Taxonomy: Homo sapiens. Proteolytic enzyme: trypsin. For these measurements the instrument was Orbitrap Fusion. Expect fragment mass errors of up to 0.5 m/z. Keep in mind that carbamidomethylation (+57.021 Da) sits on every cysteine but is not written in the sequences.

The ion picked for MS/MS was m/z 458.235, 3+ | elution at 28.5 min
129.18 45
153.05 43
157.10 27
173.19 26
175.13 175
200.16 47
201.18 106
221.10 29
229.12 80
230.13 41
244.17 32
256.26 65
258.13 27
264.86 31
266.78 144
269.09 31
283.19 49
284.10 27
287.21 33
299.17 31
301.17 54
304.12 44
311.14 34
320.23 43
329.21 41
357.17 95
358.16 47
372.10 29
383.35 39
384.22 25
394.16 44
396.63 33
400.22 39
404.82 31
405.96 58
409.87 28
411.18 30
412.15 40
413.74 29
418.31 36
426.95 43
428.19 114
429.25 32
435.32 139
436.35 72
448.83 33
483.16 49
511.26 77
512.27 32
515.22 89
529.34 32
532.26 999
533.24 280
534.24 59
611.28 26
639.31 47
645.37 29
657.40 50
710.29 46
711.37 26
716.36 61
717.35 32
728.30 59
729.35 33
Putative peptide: VEQATQAIPMER 99%
Bonds covered: 10 of 11
Observed mass: 1371.683 Da
Residues whose order the peaks leave open: V1-E2
Peak identities:
y4+ 532.26
y4+ iso1 533.24
y1+ 175.13
y4++ 266.78
y3+ 435.32
b4+ 428.19
a2+ 201.18
b3+ 357.17
y4-NH3+ 515.22
b2+ 229.12
b5-H2O+ 511.26
y6+ 716.36
b7+ 728.30
b6+ 657.40
y2+ 304.12
b7+ iso1 729.35
b4+ iso1 429.25
y6+ iso1 717.35
b5+ 529.34
b4-NH3+ 411.18
y5+ 645.37